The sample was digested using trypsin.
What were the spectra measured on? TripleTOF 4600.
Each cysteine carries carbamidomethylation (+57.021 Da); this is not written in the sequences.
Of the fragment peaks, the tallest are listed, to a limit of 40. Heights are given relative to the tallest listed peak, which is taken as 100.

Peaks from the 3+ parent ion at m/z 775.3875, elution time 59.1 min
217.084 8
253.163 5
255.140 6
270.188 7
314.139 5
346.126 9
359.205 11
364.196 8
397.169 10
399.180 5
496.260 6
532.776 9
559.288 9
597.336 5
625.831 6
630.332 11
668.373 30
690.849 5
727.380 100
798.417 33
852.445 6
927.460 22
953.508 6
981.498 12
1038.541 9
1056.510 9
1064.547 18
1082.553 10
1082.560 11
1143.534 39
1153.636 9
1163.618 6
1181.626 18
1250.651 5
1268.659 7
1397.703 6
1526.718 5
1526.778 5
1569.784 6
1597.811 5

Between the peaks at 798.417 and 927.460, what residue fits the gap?
Subtraction gives 129.043, which matches the residue mass of glutamate (E) (129.043).

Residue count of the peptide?
It has 22 residues.

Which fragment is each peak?
359.205 -> y3 +SPR; 559.288 -> y5 +AE; 630.332 -> y6 +A; 727.380 -> y7 +P; 364.196 -> y7^2; 798.417 -> y8 +A; 927.460 -> y9 +E; 1056.510 -> y10 +E; 1143.534 -> y11 +S; 597.336 -> b5; 668.373 -> b6 +A; 981.498 -> b9 +PSE; 1082.553 -> b10 +T; 1181.626 -> b11 +V; 1268.659 -> b12 +S; 1397.703 -> b13 +E; 253.163 -> b2-NH3; 1064.547 -> b10-H2O; 532.776 -> b10-H2O^2; 1163.618 -> b11-H2O; 1250.651 -> b12-H2O; 625.831 -> b12-H2O^2; 690.849 -> b13-NH3^2; 953.508 -> a9; 1153.636 -> a11; 217.084 -> int(SE); 314.139 -> int(PSE); 346.126 -> int(SEE)

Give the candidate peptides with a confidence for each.
IRPETAPSETVSEEAPAAESPR
Match confidence: 99%
Could also be: nothing close

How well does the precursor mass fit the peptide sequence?
The calculated m/z is 775.3837, so the error is +4.9 ppm.

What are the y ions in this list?
y3, y5, y6, y7, y8, y9, y10 and y11.

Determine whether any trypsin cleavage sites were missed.
No missed sites.

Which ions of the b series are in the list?
b5, b6, b9, b10, b11, b12 and b13.